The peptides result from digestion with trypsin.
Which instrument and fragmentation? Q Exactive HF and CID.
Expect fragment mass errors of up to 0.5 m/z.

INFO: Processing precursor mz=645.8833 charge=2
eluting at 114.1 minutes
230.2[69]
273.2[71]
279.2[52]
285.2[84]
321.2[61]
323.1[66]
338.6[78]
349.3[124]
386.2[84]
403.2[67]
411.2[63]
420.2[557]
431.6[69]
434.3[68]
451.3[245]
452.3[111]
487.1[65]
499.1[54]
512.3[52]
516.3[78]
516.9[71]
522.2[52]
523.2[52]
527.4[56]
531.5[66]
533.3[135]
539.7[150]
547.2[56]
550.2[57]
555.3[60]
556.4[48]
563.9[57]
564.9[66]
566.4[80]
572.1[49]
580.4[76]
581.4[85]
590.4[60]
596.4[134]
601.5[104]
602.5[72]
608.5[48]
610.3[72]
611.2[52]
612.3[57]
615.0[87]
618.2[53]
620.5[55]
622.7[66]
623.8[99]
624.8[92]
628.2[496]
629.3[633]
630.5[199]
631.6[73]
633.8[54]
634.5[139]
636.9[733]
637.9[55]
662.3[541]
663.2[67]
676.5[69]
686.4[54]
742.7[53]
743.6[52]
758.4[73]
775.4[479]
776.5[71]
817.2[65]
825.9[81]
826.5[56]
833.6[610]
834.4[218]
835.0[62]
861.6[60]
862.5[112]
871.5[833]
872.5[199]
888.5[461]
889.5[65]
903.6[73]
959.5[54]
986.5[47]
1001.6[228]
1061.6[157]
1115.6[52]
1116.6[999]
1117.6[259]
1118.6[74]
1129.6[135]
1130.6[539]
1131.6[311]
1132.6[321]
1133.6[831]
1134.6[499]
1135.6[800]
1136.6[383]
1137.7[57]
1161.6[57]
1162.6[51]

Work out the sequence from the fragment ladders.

At charge 2+, a precursor m/z of 645.8833 gives a neutral mass of 1289.752 Da.

y series from the C-terminal end, starting value H2O + H+ (19.018):
y 403.2: +384.2 = an unresolved gap
y 516.3: +113.1 = L/I
y 629.3: +113.0 = L/I
y 758.4: +129.1 = E
y 871.5: +113.1 = L/I
Subtracting the last y ion from MH+: 419.3 = D with the terminal +304.21

Here is the b series, read from the N-terminus and starting from a proton (1.007):
b1 420.2: +419.2 = D with the terminal +304.21
b2 533.3: +113.1 = L/I
b3 662.3: +129.0 = E
b4 775.4: +113.1 = L/I
b5 888.5: +113.1 = L/I
b6 1001.6: +113.1 = L/I
b7 1116.6: +115.0 = D
Delta mass, final b ion to full peptide (MH+ minus water): 156.1 = R

The peptide that matches is (tmtpro)-DLELLLDR, with a calculated mass of 1289.752 Da. Caveat: nothing in these steps tells L from I.

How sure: 99%
Peak identities: y2-NH3 = 273.2; y3-NH3 = 386.2; y3 = 403.2; b1 = 420.2; y4 = 516.3; b2 = 533.3; y5 = 629.3; y5 13C = 630.5; a3 = 634.5; precursor-H2O 2+ = 636.9; b3 = 662.3; b3 13C = 663.2; y6 = 758.4; b4 = 775.4; b4 13C = 776.5; y7 = 871.5; y7 13C = 872.5; b5 = 888.5; b5 13C = 889.5; b6 = 1001.6; b7 = 1116.6; b7 13C = 1117.6